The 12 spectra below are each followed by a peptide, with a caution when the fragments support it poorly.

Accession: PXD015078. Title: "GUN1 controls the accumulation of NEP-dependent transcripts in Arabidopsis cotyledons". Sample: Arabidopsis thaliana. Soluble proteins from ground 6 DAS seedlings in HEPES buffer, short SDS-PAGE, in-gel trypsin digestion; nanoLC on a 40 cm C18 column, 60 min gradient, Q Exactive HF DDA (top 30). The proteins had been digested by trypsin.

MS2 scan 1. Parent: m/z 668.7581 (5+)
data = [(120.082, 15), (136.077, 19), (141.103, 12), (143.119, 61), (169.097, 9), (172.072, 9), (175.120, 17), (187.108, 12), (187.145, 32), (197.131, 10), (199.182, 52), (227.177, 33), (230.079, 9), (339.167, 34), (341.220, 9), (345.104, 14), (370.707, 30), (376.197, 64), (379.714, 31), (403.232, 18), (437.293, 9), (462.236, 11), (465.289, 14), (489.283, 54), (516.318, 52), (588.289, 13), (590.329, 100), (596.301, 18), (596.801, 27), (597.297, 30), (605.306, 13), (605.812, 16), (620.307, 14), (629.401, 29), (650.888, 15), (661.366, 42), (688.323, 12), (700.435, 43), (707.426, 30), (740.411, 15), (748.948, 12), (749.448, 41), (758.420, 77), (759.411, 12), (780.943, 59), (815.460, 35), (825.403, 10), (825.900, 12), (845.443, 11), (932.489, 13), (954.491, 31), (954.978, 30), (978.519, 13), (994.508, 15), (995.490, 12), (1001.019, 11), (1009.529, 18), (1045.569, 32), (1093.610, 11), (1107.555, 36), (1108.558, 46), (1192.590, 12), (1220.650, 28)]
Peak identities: y5 590.33, y7 758.42, y3 376.20, y14^2 780.94, y4 489.28, a2 199.18, b10 1108.56, y6 661.37, b2 227.18, y10 1045.57, y7^2 379.71, y7-H2O^2 370.71, y13^2 707.43, b11-NH3^2+i 597.30, b11-NH3^2 596.80, b11-H2O^2 596.30, y18^2 1009.53, y1 175.12, b11^2+i 605.81, b9 994.51, y7-H2O 740.41, imm F 120.08, y12^2 650.89, b4 465.29, DND internal 345.10, b11^2 605.31, y9 932.49, y14-CH4SO^2 748.95, b11-NH3 1192.59, PA-CO internal 141.10, y8 845.44, y18-NH3^2 1001.02, PA internal 169.10, NG internal 172.07, a4 437.29, DN internal 230.08
Top hit: IITHPNFNGNTLDNDIM[Oxidation]LIK[Methyl]LSSPATLNSR
Probability: 85%
Other contenders: none
Cleavages seen: 18 of 29

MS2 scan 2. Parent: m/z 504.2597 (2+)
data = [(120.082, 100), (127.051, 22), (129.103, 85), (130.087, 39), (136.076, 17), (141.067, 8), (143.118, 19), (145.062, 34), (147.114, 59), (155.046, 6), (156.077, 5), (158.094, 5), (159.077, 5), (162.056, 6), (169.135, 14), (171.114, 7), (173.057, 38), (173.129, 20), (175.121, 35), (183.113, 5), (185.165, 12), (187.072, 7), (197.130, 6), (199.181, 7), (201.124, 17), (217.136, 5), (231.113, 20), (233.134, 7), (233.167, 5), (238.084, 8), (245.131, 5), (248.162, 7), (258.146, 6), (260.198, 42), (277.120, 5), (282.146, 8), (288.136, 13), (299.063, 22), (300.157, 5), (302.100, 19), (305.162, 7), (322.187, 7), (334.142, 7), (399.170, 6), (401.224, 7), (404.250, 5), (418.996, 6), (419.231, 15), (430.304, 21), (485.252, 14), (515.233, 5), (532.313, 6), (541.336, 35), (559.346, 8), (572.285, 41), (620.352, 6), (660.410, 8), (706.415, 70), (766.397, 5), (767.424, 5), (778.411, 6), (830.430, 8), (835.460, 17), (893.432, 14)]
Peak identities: imm F 120.08, y1-H2O 129.10, y6 706.42, y1 147.11, y2 260.20, y1-NH3 130.09, b2 173.06, y5-H2O 541.34, a2 145.06, y4 430.30, GL-CO internal 143.12, b3 302.10, y7 835.46, T[Formyl]GL-H2O internal 282.15, y5 559.35, GE internal 187.07, GL internal 171.11, GEF internal 334.14, b2-H2O 155.05, GE-CO internal 159.08, T[Formyl]GL internal 300.16, EF internal 277.12
Top hit: DGEFT[Formyl]GLLK
Probability: 90%
Other contenders: none
Cleavages seen: 6 of 8

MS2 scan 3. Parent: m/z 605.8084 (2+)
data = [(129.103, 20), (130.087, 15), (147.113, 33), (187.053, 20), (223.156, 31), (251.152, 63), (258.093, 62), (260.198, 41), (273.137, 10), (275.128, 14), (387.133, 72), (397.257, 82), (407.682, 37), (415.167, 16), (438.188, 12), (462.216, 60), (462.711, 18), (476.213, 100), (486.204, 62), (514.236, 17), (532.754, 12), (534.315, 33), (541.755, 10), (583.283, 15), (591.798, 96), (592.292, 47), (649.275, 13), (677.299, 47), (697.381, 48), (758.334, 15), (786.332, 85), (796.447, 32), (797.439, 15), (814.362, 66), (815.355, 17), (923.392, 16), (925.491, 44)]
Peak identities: none
Top hit: no reliable match

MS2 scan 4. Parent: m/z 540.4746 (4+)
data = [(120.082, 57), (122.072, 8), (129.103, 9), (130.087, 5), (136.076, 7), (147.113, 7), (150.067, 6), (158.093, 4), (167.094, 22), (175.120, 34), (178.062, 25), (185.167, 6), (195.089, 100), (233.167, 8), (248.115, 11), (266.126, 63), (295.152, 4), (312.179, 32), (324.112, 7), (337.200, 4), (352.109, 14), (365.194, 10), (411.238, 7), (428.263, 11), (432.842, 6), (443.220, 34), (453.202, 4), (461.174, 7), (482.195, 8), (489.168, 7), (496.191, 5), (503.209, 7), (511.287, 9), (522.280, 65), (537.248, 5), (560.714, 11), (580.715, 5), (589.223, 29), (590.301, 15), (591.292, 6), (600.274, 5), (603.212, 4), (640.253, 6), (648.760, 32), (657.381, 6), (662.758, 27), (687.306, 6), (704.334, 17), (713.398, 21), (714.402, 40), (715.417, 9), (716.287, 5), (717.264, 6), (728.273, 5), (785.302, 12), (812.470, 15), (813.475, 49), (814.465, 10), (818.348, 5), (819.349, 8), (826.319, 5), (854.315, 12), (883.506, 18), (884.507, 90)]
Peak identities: imm F 120.08, y3 443.22, y1 175.12, y2 312.18, b10^2 589.22, b11^2 662.76, y5 704.33, b3 352.11, b13^2 785.30, b7 854.32, b9^2 560.71, b4 489.17, a3 324.11, a4 461.17, y5-NH3 687.31, b8^2 496.19, b10-NH3^2 580.72, a7 826.32, b12^2 728.27, y6-NH3 818.35, y2-NH3 295.15, b5 603.21, y1-NH3 158.09
Top hit: C[Pyro-carbamidomethyl]AHHNNHHEGFMNFMHR
Probability: 70%
Other contenders: none

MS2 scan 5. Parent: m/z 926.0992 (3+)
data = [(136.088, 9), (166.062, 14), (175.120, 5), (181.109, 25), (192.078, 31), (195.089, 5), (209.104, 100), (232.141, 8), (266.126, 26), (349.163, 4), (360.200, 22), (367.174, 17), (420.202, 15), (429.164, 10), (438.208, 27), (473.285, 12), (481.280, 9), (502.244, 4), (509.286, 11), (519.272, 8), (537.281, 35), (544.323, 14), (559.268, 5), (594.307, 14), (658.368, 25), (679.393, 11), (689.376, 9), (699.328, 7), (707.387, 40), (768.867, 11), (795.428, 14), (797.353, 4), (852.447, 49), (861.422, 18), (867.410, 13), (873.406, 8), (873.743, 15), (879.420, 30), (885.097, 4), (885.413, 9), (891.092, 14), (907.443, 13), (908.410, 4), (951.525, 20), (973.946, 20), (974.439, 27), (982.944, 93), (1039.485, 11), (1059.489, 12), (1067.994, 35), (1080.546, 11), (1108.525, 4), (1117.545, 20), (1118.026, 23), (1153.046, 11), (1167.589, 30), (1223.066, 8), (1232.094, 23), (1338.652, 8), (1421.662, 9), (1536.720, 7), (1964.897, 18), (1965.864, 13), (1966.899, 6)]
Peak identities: none
Top hit: unknown

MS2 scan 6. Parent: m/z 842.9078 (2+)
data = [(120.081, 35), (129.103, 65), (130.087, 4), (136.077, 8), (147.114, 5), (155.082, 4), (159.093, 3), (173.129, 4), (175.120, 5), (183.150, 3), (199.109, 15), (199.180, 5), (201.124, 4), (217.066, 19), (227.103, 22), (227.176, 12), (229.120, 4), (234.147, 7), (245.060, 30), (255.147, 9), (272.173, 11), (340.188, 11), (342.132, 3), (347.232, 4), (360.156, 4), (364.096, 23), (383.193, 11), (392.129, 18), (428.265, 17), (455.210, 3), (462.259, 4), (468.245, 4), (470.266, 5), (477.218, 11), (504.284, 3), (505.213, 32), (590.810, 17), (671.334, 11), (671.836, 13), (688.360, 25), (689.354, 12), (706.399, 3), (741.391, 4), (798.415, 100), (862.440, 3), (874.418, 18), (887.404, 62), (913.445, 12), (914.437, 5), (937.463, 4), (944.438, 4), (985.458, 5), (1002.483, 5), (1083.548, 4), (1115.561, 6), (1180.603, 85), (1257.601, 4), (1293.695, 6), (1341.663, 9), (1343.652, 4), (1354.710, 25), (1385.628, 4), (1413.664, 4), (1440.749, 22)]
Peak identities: y8 798.42, y12 1180.60, b8 887.40, imm F 120.08, b4 505.21, b2 245.06, y14 1440.75, a2 217.07, b3 392.13, y12^2 590.81, y4 428.27, y9 913.45, y2 272.17, a4 477.22, PGID internal 383.19, y2-NH3 255.15, y13 1293.70, y1 175.12, y11 1083.55, ID internal 229.12, b14 1413.66, ID-CO internal 201.12, b9 944.44, y7 741.39, PG internal 155.08
Top hit: M[Oxidation]D[Dehydrated]FIPGIDGPSEGVPR
Probability: 90%
Other contenders: none
Cleavages seen: 10 of 15

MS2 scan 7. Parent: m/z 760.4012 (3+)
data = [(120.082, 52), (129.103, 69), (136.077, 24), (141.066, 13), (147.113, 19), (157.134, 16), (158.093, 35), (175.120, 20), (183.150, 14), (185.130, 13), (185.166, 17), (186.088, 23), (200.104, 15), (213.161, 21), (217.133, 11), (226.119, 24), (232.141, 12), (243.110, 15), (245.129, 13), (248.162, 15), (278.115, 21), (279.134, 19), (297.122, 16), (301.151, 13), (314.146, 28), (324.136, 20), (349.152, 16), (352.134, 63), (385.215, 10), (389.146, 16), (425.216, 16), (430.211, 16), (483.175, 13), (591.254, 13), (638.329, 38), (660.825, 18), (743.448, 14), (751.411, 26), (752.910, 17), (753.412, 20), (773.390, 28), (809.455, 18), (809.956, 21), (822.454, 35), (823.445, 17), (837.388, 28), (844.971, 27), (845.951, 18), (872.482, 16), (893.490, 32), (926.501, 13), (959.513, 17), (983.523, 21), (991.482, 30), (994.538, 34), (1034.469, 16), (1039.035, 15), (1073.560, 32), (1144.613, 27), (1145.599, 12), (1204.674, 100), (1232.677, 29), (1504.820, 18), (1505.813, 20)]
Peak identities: y11 1204.67, y5 638.33, a2 158.09, y7 822.45, y9 994.54, y8 893.49, b3 314.15, y16^2 844.97, y6 751.41, imm Y 136.08, b2 186.09, y18^2 983.52, y15^2+i 809.96, y14+i 1505.81, y14^2+i 753.41, y1 175.12, y14 1504.82, y15^2 809.46, y14^2 752.91, NYA internal 349.15, y3 425.22, b3-NH3 297.12, y19-NH3^2 1039.04, y2-NH3 245.13, GS[Formyl]K internal 301.15, y17^2 926.50, b5 591.25
Top hit: NAQNYAIGS[Formyl]KPLTAALNVYSR
Probability: 85%
Other contenders: none
Cleavages seen: 14 of 20

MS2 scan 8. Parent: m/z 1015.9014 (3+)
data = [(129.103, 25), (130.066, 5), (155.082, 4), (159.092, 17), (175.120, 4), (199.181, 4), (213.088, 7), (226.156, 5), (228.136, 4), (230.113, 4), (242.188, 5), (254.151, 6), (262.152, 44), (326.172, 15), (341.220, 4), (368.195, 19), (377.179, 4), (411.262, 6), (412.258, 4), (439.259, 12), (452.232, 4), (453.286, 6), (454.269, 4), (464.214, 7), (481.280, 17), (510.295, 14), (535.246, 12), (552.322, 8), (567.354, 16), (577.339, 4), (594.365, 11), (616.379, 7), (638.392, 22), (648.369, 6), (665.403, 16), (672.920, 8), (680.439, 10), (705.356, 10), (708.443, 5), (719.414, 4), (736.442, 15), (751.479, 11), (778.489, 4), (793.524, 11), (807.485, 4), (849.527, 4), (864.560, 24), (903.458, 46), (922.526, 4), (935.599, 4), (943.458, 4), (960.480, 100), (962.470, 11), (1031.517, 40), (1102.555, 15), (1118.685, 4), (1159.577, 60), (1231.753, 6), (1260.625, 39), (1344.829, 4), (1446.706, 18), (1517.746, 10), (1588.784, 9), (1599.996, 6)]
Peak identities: y10 960.48, y13 1159.58, y9 903.46, y2 262.15, y11 1031.52, y14 1260.63, b8 864.56, PGVN internal 368.20, y15 1446.71, PGVNI internal 481.28, imm W 159.09, b5 567.35, PDL internal 326.17, y12 1102.56, PDLIA internal 510.30, y5 535.25, PDLI internal 439.26, b7 793.52, PGVNIL internal 594.37, y16 1517.75, y7 705.36, b6 680.44, y17 1588.78, b13^2 672.92, y4 464.21, PD internal 213.09, b12^2 616.38, b12 1231.75, b16 1600.00, PGV internal 254.15, LK internal 242.19, KP internal 226.16, NIL internal 341.22, LKPD internal 454.27, y1 175.12, NI internal 228.14, PG internal 155.08, a2 199.18, NILA internal 412.26, TGA internal 230.11, b13 1344.83, y9^2 452.23, y10-NH3 943.46, y3 377.18
Top hit: ILKPDLIAPGVNILAAWTGAAGPTGLASDSR
Probability: 99%
Other contenders: none
Cleavages seen: 21 of 30

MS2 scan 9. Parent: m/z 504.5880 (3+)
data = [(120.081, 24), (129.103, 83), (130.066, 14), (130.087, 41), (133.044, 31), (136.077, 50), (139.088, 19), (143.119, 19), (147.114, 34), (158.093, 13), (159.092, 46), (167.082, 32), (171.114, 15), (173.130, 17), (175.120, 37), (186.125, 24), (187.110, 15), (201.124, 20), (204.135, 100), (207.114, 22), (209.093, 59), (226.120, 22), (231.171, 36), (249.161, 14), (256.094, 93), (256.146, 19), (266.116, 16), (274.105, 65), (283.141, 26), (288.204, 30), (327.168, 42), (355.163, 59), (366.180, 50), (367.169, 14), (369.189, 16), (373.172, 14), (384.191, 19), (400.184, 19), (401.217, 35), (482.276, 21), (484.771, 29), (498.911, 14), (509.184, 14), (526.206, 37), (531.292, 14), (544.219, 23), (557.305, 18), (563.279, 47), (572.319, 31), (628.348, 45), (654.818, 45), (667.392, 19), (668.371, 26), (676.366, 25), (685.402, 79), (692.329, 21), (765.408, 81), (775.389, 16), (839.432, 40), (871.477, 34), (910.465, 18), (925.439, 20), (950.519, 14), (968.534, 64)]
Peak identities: y2 204.14, N[Ammonia-loss]GT internal 256.09, y1-H2O 129.10, PWLRPD internal 765.41, y6 685.40, y8 968.53, b2-NH3 209.09, b4-H2O 366.18, imm W 159.09, b11^2 654.82, y1-NH3 130.09, b5-H2O 526.21, y1 147.11, y7 871.48, imm C(cam) 133.04, y5 572.32, y8^2 484.77, b3 283.14, y6-NH3 668.37, y2-H2O 186.13, b5 544.22, b2 226.12, LRPD internal 482.28, y12^2 692.33, b4 384.19, y6-H2O 667.39, RPD internal 369.19, b3-NH3 266.12, y2-NH3 187.11, y8-H2O 950.52, prec-NH3^3 498.91
Top hit: KN[Ammonia-loss]GTC[Carbamidomethyl]PWLRPDGK
Probability: 75%
Other contenders: none

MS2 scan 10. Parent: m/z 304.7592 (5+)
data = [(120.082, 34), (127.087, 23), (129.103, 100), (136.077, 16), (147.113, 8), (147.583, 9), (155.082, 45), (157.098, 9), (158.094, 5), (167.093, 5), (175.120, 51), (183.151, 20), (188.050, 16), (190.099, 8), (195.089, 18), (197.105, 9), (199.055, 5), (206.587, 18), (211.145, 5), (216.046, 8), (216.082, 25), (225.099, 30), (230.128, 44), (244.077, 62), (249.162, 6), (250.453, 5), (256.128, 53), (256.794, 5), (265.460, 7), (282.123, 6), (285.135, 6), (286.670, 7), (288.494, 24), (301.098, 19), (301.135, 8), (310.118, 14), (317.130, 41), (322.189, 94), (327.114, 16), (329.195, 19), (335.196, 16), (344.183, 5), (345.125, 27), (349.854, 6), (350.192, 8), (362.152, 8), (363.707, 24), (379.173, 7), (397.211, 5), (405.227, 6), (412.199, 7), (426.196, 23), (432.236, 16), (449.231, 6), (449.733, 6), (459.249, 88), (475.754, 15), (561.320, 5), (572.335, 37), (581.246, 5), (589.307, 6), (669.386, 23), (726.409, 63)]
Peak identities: y2 322.19, y3 459.25, y6 726.41, b2-H2O 244.08, y1 175.12, GP internal 155.08, y3^2 230.13, a3 317.13, y4 572.34, imm F 120.08, SH internal 225.10, b3 345.13, y7^3 288.49, y6^2 363.71, b8^2 426.20, GP-CO internal 127.09, y5 669.39, PI-CO internal 183.15, HG internal 195.09, y5^2 335.20, y7^2 432.24, b3-H2O 327.11, y8^2 475.75, SH-CO internal 197.11, b7^3 265.46, PSHG internal 379.17, y4^2 286.67, HF internal 285.14, SHG internal 282.12, HGPI internal 405.23, y9^3 349.85, y1-NH3 158.09, HG-CO internal 167.09, PI internal 211.15
Top hit: M[Oxidation]NT[Dehydrated]KPSHGPIHFR
Probability: 70%
Other contenders: none

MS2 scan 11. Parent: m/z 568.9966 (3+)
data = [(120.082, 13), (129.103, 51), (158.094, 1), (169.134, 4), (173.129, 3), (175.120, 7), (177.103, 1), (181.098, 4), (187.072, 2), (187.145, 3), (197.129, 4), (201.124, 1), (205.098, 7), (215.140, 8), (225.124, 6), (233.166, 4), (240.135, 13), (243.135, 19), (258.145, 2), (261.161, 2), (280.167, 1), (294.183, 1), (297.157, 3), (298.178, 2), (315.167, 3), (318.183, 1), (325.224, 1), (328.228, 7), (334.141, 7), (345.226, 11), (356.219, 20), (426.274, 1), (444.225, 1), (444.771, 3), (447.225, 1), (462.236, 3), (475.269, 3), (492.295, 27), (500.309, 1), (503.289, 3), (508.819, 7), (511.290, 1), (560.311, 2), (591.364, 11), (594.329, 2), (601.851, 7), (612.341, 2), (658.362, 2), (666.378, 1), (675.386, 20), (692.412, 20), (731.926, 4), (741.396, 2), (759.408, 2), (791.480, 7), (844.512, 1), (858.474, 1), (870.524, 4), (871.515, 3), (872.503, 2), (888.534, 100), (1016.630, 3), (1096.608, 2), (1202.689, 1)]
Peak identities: y8 888.53, y4 492.30, y6 692.41, y12^2 675.39, b3 356.22, b2 243.14, EK-H2O internal 240.14, imm F 120.08, y3 345.23, y5 591.36, a2 215.14, y7 791.48, a3 328.23, y9^2 508.82, FGE internal 334.14, y11^2 601.85, FG internal 205.10, y1 175.12, b2-H2O 225.12, PV internal 197.13, PV-CO internal 169.13, LF-CO internal 233.17, y13^2 731.93, y8-H2O 870.52, VT-CO internal 173.13, GEK-H2O internal 297.16, y4-NH3 475.27, y8-NH3 871.52, FGEK internal 462.24, y9 1016.63, y8^2 444.77, GEK internal 315.17, b4 503.29, PVT internal 298.18, b10-H2O 1096.61, LF internal 261.16, EK internal 258.15, GE internal 187.07, b5 560.31, y12-H2O^2 666.38, y11 1202.69, y9-NH3^2 500.31, PVT-H2O internal 280.17, LFG internal 318.18, y1-NH3 158.09, FG-CO internal 177.10, KPVT internal 426.27, VT internal 201.12, LFGE internal 447.23, KPV internal 325.22
Top hit: [Formyl]-TLLFGEKPVTVFGIR
Probability: 80%
Other contenders: T[Formyl]LLFGEKPVTVFGIR (5%)
The peaks do not settle the modification site.

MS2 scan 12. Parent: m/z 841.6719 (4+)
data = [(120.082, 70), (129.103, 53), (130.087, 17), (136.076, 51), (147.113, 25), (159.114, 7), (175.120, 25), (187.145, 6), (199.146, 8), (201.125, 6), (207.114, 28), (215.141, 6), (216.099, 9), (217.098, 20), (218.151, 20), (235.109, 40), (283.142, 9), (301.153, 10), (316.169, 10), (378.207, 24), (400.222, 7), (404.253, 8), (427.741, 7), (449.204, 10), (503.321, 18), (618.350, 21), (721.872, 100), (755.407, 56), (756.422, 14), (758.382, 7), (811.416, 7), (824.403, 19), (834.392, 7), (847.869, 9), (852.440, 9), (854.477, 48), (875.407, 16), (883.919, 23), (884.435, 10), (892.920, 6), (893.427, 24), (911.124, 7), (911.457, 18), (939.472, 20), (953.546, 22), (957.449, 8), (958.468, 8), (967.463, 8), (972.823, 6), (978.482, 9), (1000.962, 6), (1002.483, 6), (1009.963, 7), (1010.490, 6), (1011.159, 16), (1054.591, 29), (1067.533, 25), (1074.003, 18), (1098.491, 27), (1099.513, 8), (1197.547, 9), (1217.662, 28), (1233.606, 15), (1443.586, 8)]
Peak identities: imm F 120.08, y7 755.41, y1-H2O 129.10, imm Y 136.08, y8 854.48, b2 235.11, y10 1054.59, a2 207.11, y11 1217.66, y1 147.11, y7^2 378.21, b16-H2O^2 883.92, y9 953.55, y6 618.35, b2-H2O 217.10, y2 218.15, y5 503.32, b19^2 1074.00, y1-NH3 130.09, b3-H2O 316.17, N[Deamidated]GK internal 301.15, b4 449.20, b21-NH3^2 1197.55, SQ internal 216.10, b17-H2O^2 957.45, VV internal 199.15, y4 404.25, y8^2 427.74, VN[Deamidated]GK internal 400.22, b18^2 1009.96, y3^2 159.11, b18-H2O^2 1000.96, y2-NH3 201.13, b16^2 892.92
Top hit: FSVN[Deamidated]GKPIYHFM[Oxidation]GTSTFSQYTVVHDVSVAK
Probability: 85%
Other contenders: none
Cleavages seen: 15 of 29